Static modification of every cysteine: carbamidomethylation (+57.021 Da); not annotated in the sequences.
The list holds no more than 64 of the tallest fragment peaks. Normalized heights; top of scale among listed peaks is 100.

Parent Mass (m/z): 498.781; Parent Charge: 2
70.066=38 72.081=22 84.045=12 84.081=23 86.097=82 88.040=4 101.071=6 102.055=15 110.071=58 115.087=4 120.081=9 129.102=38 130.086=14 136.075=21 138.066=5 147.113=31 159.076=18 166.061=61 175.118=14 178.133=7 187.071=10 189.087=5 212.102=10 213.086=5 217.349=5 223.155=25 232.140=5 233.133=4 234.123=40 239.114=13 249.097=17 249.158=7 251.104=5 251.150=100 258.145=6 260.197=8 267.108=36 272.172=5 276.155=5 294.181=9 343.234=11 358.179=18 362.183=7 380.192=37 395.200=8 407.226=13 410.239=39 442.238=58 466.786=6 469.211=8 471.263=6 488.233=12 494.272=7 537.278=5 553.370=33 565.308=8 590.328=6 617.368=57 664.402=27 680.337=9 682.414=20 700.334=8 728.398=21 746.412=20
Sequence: IHEPIM[+15.9949]LK
How sure: confident
Next best: none
Modifications: oxidation on M6
Calculated monoisotopic mass: 995.5474 Da
Cleavages seen: 6 of 7
Precursor neutral mass: 995.547 Da
Ion assignments:
70.066=38(imm(P)) 72.081=22(unknown) 84.045=12(imm(E-H2O)) 84.081=23(imm(K-NH3)) 86.097=82(imm(L/I)) 88.040=4(unknown) 101.071=6(unknown) 102.055=15(imm(E)) 110.071=58(imm(H)) 115.087=4(unknown) 120.081=9(unknown) 129.102=38(y1-H2O) 130.086=14(y1-NH3) 136.075=21(unknown) 138.066=5(unknown) 147.113=31(y1) 159.076=18(unknown) 166.061=61(unknown) 175.118=14(unknown) 178.133=7(unknown) 187.071=10(unknown) 189.087=5(unknown) 212.102=10(unknown) 213.086=5(unknown) 217.349=5(unknown) 223.155=25(a2) 232.140=5(unknown) 233.133=4(unknown) 234.123=40(unknown) 239.114=13(int(HE-CO)) 249.097=17(int(HE-H2O)) 249.158=7(unknown) 251.104=5(unknown) 251.150=100(b2) 258.145=6(unknown) 260.197=8(y2) 267.108=36(int(HE)) 272.172=5(unknown) 276.155=5(unknown) 294.181=9(unknown) 343.234=11(y3-CH4SO) 358.179=18(int(PIM[+15.9949])) 362.183=7(b3-H2O) 380.192=37(b3) 395.200=8(unknown) 407.226=13(unknown) 410.239=39(y7-CH4SO++) 442.238=58(y7++) 466.786=6(unknown) 469.211=8(unknown) 471.263=6(int(PIM[+15.9949]L)) 488.233=12(unknown) 494.272=7(unknown) 537.278=5(unknown) 553.370=33(y5-CH4SO) 565.308=8(unknown) 590.328=6(b5) 617.368=57(y5) 664.402=27(unknown) 680.337=9(unknown) 682.414=20(y6-CH4SO) 700.334=8(unknown) 728.398=21(y6-H2O) 746.412=20(y6)

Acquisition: Organism: Danio rerio. Proteomics of whole brain homogenates from zebrafish larvae carrying the gabra1 sa43718 nonsense allele compared with wildtype siblings. Pools of nine brains per genotype with two biological replicates were analysed to find proteins with abnormal expression after loss of gabra1 function. The sample: material: whole brain homogenate. Cleaved with trypsin. MS used: Q Exactive.